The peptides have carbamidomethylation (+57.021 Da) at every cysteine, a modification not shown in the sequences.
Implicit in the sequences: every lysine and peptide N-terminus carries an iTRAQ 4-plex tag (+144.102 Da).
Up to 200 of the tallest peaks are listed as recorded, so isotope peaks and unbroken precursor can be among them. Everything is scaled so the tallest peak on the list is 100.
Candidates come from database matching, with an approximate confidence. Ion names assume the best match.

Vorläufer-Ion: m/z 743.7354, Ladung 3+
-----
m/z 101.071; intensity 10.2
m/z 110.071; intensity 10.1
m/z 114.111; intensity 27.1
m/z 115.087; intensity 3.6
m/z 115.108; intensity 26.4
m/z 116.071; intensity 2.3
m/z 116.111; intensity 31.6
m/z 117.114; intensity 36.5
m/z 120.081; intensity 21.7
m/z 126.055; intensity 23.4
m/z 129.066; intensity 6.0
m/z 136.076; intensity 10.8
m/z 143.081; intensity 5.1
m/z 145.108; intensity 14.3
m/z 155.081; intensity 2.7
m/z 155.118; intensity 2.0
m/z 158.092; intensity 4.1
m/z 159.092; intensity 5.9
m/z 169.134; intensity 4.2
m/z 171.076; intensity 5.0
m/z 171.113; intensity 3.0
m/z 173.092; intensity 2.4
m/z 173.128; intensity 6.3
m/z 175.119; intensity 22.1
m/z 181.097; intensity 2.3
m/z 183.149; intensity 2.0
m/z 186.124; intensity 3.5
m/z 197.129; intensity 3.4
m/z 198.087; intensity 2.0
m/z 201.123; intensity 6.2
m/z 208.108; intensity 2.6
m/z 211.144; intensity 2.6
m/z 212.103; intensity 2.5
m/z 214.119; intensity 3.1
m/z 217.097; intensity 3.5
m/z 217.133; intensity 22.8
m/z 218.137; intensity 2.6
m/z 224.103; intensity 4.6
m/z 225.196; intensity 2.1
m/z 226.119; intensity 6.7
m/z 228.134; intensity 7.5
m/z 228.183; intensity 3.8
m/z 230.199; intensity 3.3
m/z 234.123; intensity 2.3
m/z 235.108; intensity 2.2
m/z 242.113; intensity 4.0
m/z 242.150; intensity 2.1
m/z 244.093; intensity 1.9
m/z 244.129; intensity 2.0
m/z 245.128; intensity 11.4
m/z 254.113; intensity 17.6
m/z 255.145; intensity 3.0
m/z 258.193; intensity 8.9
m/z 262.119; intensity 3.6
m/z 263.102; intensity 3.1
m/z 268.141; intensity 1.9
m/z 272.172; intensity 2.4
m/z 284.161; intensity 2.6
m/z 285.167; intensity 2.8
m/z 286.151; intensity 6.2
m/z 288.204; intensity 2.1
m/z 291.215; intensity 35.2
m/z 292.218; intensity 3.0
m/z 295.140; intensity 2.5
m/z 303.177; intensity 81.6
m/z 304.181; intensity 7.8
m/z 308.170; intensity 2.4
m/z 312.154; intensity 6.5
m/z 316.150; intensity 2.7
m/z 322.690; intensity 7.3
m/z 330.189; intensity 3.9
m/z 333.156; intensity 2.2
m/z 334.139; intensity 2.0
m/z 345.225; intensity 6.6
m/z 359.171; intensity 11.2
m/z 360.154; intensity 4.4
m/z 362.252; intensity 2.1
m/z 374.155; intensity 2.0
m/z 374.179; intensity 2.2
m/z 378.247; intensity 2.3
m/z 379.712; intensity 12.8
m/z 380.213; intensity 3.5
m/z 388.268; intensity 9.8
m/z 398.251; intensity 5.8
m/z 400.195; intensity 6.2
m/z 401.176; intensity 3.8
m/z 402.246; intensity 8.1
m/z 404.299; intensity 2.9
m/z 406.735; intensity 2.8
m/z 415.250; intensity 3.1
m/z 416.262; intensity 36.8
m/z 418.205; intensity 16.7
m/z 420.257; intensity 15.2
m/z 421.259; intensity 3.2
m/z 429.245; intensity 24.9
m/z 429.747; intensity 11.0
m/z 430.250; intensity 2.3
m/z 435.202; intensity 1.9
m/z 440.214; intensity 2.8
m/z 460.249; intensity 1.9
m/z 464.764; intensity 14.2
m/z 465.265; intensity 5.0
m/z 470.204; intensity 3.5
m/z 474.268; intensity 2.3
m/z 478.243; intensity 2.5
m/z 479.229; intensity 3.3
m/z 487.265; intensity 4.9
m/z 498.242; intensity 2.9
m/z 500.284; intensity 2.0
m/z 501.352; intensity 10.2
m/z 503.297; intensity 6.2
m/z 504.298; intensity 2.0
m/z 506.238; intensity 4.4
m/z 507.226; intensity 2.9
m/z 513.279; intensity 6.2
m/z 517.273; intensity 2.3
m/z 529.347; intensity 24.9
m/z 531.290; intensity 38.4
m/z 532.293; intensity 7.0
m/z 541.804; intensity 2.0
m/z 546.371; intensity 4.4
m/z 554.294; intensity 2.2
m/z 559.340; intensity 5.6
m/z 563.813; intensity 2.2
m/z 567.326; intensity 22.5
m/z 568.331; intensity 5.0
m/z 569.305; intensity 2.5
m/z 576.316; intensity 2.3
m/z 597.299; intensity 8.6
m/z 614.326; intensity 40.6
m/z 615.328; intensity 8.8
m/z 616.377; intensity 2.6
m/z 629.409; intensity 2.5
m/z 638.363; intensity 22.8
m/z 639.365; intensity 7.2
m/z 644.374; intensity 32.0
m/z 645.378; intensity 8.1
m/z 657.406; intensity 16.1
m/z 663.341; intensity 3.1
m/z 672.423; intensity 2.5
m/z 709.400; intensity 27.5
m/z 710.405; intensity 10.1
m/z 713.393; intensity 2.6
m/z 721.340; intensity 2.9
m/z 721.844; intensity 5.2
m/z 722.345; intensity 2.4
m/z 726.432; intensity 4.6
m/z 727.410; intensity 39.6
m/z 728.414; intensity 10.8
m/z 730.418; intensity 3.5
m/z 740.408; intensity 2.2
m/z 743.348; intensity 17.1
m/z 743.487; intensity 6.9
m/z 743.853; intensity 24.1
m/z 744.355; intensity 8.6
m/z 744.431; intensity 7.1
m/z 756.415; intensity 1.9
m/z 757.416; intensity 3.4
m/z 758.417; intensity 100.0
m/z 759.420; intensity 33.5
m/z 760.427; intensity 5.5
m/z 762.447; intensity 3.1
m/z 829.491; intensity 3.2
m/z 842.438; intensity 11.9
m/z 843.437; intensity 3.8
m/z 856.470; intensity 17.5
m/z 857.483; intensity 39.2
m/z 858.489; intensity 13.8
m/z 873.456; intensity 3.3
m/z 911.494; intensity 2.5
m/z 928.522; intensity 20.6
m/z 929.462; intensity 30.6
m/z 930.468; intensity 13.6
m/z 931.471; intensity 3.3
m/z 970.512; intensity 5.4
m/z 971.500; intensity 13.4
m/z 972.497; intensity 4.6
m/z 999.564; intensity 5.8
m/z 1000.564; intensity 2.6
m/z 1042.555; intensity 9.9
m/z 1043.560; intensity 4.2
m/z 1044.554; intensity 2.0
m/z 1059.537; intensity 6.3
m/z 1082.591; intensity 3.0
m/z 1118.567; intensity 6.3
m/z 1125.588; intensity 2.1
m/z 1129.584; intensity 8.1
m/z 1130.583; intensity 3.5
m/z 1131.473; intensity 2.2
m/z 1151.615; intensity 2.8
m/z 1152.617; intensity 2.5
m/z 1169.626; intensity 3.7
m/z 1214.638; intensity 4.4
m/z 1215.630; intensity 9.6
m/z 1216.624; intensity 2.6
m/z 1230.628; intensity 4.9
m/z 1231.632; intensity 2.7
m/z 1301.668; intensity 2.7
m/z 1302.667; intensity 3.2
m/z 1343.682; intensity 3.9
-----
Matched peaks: 175.119 y1, 303.177 y2, 517.273 y4, 614.326 y5, 727.410 y6, 842.438 y7, 929.462 y8, 1042.555 y9, 1129.584 y10, 1230.628 y11, 1301.668 y12, 418.205 b3, 531.290 b4, 644.374 b5, 758.417 b6, 857.483 b7, 928.522 b8, 999.564 b9, 158.092 y1-17, 285.167 y2-18, 286.151 y2-17, 401.176 y3-17, 597.299 y5-17, 709.400 y6-18, 400.195 b3-18, 513.279 b4-18, 740.408 b6-18, 911.494 b8-17, 1082.591 b10-18, 1169.626 b11-18, 503.297 a4, 616.377 a5, 730.418 a6, 829.491 a7, 115.087 internal-AA-28, 143.081 internal-AA, 155.081 internal-AT-18, 169.134 internal-PV-28, 171.113 internal-VA, 173.092 internal-AT, 173.128 internal-SI-28, 183.149 internal-LP-28, 186.124 internal-NV-28, 197.129 internal-PV, 201.123 internal-SI, 211.144 internal-LP, 214.119 internal-NV, 226.119 internal-AAT-18, 228.134 internal-LN, 242.150 internal-VAA, 244.093 internal-DQ, 244.129 internal-AAT, 312.154 internal-PVD, 316.150 internal-ISD, 440.214 internal-PVDQ, 101.071 imm(Q), 145.108 cleaved tag, 114.111 reporter, 115.108 reporter, 116.111 reporter, 117.114 reporter, 304.181 y2 M+1, 504.298 a4 M+1, 532.293 b4 M+1, 615.328 y5 M+1, 645.378 b5 M+1, 710.405 y6-18 M+1, 728.414 y6 M+1, 759.420 b6 M+1, 760.427 b6 M+2, 843.437 y7 M+1, 858.489 b7 M+1, 930.468 y8 M+1, 931.471 y8 M+2, 1000.564 b9 M+1, 1043.560 y9 M+1, 1130.583 y10 M+1, 1231.632 y11 M+1, 1302.667 y12 M+1
Possible sequences:
* DGTILNVAATSISDLPVDQR	0.99
Modified residues: only the fixed ones
Mass error: +3.3 ppm
Bonds covered: 16 of 19
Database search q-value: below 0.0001
Organism: Mus musculus
Precursor neutral mass: 2228.184 Da

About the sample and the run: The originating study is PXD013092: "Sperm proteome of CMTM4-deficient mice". Derived from Mus musculus. Experimental condition: material: sperm; itraq mix: Cmtm4 knockout and wild type. Protease: trypsin. Data acquired on Q Exactive.